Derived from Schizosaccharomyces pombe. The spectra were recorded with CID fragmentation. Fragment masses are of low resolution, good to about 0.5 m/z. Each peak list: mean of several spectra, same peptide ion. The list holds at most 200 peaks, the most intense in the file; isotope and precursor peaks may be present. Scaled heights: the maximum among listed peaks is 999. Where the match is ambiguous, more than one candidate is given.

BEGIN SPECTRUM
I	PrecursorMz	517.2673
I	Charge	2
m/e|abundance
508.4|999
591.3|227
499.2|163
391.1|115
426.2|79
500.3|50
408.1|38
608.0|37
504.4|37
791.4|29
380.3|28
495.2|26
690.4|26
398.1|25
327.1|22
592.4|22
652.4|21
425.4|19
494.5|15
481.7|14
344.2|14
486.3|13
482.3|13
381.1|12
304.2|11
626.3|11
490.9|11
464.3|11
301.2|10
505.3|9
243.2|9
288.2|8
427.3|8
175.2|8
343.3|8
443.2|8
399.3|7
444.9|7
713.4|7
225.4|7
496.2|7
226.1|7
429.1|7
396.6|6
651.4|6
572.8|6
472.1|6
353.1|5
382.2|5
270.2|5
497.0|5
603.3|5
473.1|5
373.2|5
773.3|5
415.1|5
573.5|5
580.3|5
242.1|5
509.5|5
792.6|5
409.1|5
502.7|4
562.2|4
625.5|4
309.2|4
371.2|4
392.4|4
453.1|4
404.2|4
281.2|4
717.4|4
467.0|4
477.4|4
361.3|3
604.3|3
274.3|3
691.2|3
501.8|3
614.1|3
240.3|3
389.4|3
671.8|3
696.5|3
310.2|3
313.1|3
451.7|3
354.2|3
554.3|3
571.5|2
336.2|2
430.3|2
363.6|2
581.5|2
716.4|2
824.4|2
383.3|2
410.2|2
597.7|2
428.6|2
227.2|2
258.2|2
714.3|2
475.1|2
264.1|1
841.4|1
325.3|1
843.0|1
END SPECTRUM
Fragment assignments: 391.1 (y3); 504.4 (y4); 591.3 (y5); 690.4 (y6); 791.4 (y7); 327.1 (b3-NH3); 426.2 (b4-NH3); 508.4 (precursor-H2O²⁺); 427.3 (b4-NH3 13C); 505.3 (y4 13C); 592.4 (y5 13C); 792.6 (y7 13C)
Likeliest peptide: QNTVSISER (99%)
Elemental formula: C41H72N14O17
Theoretical neutral mass: 1032.5200 Da
Explained intensity: 65%
Backbone bonds with an ion: 5 of 8